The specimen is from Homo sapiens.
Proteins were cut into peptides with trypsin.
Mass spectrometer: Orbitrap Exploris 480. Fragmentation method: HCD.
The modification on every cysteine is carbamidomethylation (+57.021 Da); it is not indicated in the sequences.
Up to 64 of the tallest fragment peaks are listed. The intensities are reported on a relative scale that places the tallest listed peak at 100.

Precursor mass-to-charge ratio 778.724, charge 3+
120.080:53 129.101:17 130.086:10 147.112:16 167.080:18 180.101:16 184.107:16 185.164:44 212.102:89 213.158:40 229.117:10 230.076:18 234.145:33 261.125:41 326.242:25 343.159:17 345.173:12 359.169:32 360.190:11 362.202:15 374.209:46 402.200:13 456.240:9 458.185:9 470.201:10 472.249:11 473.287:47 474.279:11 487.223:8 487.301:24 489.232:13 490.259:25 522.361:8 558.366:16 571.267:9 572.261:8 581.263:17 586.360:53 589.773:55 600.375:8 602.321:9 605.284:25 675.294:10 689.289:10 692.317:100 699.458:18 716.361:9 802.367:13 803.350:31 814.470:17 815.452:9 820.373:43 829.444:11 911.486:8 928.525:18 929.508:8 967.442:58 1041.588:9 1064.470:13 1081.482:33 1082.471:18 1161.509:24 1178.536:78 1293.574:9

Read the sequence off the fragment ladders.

Precursor (3+) at m/z 778.724: neutral mass 2333.150 Da.

y ions, from the C-terminus, starting at water plus a proton (19.018):
y1 147.112: +128.094 = K
y2 234.145: +87.033 = S
y3 362.202: +128.057 = Q
y4 490.259: +128.057 = Q
y5 605.284: +115.025 = D
y6 692.317: +87.033 = S
y7 820.373: +128.056 = Q
y8 967.442: +147.069 = F
y9 1081.482: +114.040 = N
y10 1178.536: +97.054 = P
y11 1293.574: +115.038 = D
From the last y ion to the whole peptide (MH+): 1040.58 = an unresolved gap

b ions, from the N-terminus, starting at a proton (1.007):
b2 213.158: +212.151 = a gap that fits L/I + V (order open)
b3 326.242: +113.084 = L/I
b5 586.360: +260.118 = a gap that fits L/I + M(+15.99), or P + Y (order open)
b7 814.470: +228.110 = a gap that fits D + L/I, or E + V, or M + P (order open)
b9 1041.588: +227.118 = a gap that fits L/I + N, or Q + V (order open)

Partial sequence: <212.151>L<260.118><228.110><227.118>DPNFQSDQQSK. Mass does not tell L from I, so L stands for either.

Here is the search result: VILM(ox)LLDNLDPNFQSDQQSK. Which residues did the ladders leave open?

212.151 = VI (calculated 212.152)
260.118 = M(ox)L (calculated 260.119)
228.110 = LD (calculated 228.111)
227.118 = NL (calculated 227.127)
Whole peptide: calculated 2333.157 Da, measured 2333.150.

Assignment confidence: almost certain
Ion assignments: 692.317 -> y6+ | 212.102 -> int PN | 1178.536 -> y10+ | 967.442 -> y8+ | 589.773 -> y10++ | 120.080 -> F immonium | 586.360 -> b5+ | 374.209 -> int ILM(ox) | 185.164 -> a2+ | 820.373 -> y7+ | 261.125 -> int LM(ox) | 213.158 -> b2+ | 234.145 -> y2+ | 1081.482 -> y9+ | 359.169 -> int PNF | 803.350 -> y7-NH3+ | 326.242 -> b3+ | 490.259 -> y4+ | 605.284 -> y5+ | 1161.509 -> y10-NH3+ | 230.076 -> int DN | 581.263 -> y10-NH3++ | 343.159 -> int LDN | 814.470 -> b7+ | 129.101 -> y1-H2O+ | 184.107 -> int PN-CO | 558.366 -> a5+ | 147.112 -> y1+ | 362.202 -> y3+ | 802.367 -> y7-H2O+ | 489.232 -> int M(ox)LLD | 1064.470 -> y9-NH3+ | 345.173 -> y3-NH3+ | 472.249 -> y4-H2O+ | 689.289 -> int PNFQSD | 675.294 -> y6-NH3+ | 229.117 -> int LD | 130.086 -> y1-NH3+ | 1293.574 -> y11+ | 458.185 -> int DNLD | 1041.588 -> b9+ | 456.240 -> int LLDN | 911.486 -> b8-NH3+ | 487.223 -> int PNFQ | 522.361 -> b5-CH4SO+